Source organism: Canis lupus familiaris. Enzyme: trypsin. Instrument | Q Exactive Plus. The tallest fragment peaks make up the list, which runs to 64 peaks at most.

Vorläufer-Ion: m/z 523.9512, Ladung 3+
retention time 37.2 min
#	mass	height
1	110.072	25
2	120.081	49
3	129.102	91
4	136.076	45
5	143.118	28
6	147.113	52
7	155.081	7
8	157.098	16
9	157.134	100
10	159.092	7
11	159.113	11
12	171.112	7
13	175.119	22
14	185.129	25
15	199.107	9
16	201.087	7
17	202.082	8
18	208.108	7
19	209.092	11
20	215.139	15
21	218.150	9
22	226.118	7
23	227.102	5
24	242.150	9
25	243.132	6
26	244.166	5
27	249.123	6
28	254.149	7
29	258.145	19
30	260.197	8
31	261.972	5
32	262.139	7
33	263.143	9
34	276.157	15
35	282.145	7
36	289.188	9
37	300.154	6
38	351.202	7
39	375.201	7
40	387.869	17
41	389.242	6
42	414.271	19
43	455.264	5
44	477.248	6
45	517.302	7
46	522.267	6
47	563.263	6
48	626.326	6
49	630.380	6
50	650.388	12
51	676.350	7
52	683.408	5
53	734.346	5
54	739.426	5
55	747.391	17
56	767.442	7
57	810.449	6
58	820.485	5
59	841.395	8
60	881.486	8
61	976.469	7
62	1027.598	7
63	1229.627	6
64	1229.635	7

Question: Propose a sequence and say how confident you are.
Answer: AIGVSNFNHLQIEK
Certainty: very high, 99%

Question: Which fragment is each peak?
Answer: imm(H) 110.07, imm(F) 120.08, y1-H2O 129.10, y1 147.11, a2 157.13, b2 185.13, b3 242.15, y2-H2O 258.15, y2 276.16, y3 389.24, y4 517.30, y5 630.38, y6 767.44, y7 881.49, y10 1229.63

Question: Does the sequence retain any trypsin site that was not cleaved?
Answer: None were missed.